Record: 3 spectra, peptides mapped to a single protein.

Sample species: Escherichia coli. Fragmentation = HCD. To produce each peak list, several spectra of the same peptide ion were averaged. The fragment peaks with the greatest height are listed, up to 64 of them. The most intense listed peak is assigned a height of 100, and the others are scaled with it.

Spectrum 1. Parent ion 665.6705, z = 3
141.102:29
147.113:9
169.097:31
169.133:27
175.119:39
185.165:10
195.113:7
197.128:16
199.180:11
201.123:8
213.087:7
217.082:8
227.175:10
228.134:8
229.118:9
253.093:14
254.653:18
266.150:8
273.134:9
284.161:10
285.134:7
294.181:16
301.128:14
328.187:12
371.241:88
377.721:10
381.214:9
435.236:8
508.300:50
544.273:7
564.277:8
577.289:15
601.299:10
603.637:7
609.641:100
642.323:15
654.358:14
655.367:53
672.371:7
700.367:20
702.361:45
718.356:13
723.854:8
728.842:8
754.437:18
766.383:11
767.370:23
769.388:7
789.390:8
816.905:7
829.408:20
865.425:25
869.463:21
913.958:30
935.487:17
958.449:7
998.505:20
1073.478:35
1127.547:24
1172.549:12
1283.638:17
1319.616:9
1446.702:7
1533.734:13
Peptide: PAPPVSYGVEEDVFHPVR
Certainty: near certain, 99%
Fragment matches: y1+ 175.119, y3+ 371.241, y4+ 508.300, y4++ 254.653, y5+ 655.367, y5++ 328.187, y6+ 754.437, y6++ 377.721, y7+ 869.463, y7++ 435.236, y8+ 998.505, y9+ 1127.547, y9++ 564.277, y11+ 1283.638, y11++ 642.323, y12+ 1446.702, y12++ 723.854, y13+ 1533.734, y13++ 767.370, y14++ 816.905, y15++ 865.425, y15+++ 577.289, y16++ 913.958, y16+++ 609.641, b2+ 169.097, b3+ 266.150, b8+ 769.388, a2+ 141.102, int(PV-CO) 169.133, int(PP) 195.113, int(PV) 197.128, int(VE-CO) 201.123, int(VE) 229.118, int(PVS) 284.161, int(FH) 285.134, int(PPV) 294.181, int(PPVS) 381.214, int(PPVSY) 544.273, int(PPVSYG) 601.299

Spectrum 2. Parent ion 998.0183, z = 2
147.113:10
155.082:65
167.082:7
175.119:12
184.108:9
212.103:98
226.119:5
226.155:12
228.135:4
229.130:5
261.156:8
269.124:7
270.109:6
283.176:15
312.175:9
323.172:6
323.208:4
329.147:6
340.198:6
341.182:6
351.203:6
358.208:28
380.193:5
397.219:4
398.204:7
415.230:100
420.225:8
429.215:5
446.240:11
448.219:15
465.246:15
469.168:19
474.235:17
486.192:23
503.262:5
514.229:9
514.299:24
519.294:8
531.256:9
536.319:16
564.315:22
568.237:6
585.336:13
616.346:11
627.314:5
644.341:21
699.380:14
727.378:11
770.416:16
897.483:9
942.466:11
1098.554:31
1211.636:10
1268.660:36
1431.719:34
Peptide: PGVPNVYGLVGGDANAVGPNK
Certainty: near certain, 99%
Fragment matches: y1+ 147.113, y2+ 261.156, y3+ 358.208, y4+ 415.230, y5+ 514.299, y6+ 585.336, y7+ 699.380, y8+ 770.416, y10+ 942.466, y12+ 1098.554, y13+ 1211.636, y14+ 1268.660, y15+ 1431.719, b2+ 155.082, b4+ 351.203, b5+ 465.246, b6+ 564.315, b7+ 727.378, b9+ 897.483, y3-H2O+ 340.198, y3-NH3+ 341.182, y4-H2O+ 397.219, y4-NH3+ 398.204, b5-NH3+ 448.219, a3+ 226.155, a4+ 323.208, a6+ 536.319, int(PN-CO) 184.108, int(PN) 212.103, int(AVG) 228.135, int(GPN) 269.124, int(VGGD) 329.147, int(PNVY) 474.235, int(PNVYG) 531.256, int(PNVYGL) 644.341

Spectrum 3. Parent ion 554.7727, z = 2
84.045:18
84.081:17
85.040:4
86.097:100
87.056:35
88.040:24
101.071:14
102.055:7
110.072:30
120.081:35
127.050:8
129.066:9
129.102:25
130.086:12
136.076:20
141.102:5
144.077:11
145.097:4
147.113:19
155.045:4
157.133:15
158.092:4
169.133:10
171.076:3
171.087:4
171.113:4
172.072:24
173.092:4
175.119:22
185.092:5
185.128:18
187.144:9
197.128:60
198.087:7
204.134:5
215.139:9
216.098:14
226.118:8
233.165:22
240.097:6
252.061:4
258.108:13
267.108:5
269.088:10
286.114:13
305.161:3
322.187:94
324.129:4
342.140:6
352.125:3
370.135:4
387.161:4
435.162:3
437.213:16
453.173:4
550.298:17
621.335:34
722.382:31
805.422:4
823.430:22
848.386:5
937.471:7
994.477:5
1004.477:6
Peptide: NGNTTAIDFR
Certainty: near certain, 99%
Fragment matches: y1+ 175.119, y2+ 322.187, y3+ 437.213, y4+ 550.298, y5+ 621.335, y6+ 722.382, y7+ 823.430, y8+ 937.471, b2+ 172.072, b3+ 286.114, b4+ 387.161, y1-NH3+ 158.092, y2-NH3+ 305.161, y7-H2O+ 805.422, b2-NH3+ 155.045, b3-NH3+ 269.088, b4-NH3+ 370.135, a1+ 87.056, a2+ 144.077, int(TA-CO) 145.097, int(AI-CO) 157.133, int(TA) 173.092, int(AI) 185.128, int(NT-H2O) 198.087, int(NT) 216.098, imm(L/I) 86.097, imm(D) 88.040, imm(F) 120.081

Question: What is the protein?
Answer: Glutathione hydrolase proenzyme (ggt, P18956).

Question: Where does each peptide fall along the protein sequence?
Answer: PAPPVSYGVEEDVFHPVR (28-45), NGNTTAIDFR (105-114), PGVPNVYGLVGGDANAVGPNK (438-458).

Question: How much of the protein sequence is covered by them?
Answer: Sequence coverage is 8% (49 of 580 residues).